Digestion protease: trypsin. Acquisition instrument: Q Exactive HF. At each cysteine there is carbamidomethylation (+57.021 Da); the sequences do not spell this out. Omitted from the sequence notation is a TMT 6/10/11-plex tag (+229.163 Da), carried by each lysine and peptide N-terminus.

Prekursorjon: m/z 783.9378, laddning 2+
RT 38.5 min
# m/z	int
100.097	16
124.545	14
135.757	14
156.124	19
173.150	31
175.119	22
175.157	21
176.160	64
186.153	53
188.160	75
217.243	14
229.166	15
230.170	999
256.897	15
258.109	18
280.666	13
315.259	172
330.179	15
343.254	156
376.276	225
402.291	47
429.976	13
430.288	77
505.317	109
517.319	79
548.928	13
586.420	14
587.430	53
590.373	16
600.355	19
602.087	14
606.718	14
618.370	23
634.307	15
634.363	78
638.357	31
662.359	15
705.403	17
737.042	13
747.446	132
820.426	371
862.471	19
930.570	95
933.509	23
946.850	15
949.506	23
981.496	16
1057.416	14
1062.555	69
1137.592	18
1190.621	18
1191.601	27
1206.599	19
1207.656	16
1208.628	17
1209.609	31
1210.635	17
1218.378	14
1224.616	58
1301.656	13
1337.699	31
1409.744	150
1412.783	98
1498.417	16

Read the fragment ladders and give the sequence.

A precursor at m/z 783.9378 with charge 2+ means a neutral mass of 1565.861 Da.

We read the y series from the C-terminus, starting from water plus a proton (19.018):
y1 376.276: +357.258 = K(+229.16)
y2 505.317: +129.041 = E
y3 634.363: +129.046 = E
y4 747.446: +113.083 = L/I
y5 862.471: +115.025 = D
y6 949.506: +87.035 = S
y8 1137.592: +188.086 = a gap that fits S + T (order open)
y9 1224.616: +87.024 = S
MH+ minus the last y ion: 342.25 = L/I with the terminal +229.16

The b ions, taken from the N-terminus, build up from a proton (1.007):
b1 343.254: +342.247 = L/I with the terminal +229.16
b2 430.288: +87.034 = S
b3 517.319: +87.031 = S
b4 618.370: +101.051 = T
b5 705.403: +87.033 = S
b6 820.426: +115.023 = D
b7 933.509: +113.083 = L/I
b8 1062.555: +129.046 = E
b9 1191.601: +129.046 = E
From: last b ion; to: whole peptide (MH+ - H2O); difference: 357.26 = K(+229.16)

Matched peptide: LSSTSDIEEK. Calculated mass: 1565.855 Da. The mass differences alone cannot distinguish L from I.

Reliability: high, 99%
Peak labels: 376.276 -> y1+, 505.317 -> y2+, 634.363 -> y3+, 747.446 -> y4+, 862.471 -> y5+, 949.506 -> y6+, 1137.592 -> y8+, 1224.616 -> y9+, 343.254 -> b1+, 430.288 -> b2+, 517.319 -> b3+, 618.370 -> b4+, 705.403 -> b5+, 820.426 -> b6+, 933.509 -> b7+, 1062.555 -> b8+, 1191.601 -> b9+, 1206.599 -> y9-H2O+, 600.355 -> b4-H2O+, 315.259 -> a1+, 402.291 -> a2+, 590.373 -> a4+, 230.170 -> intact tag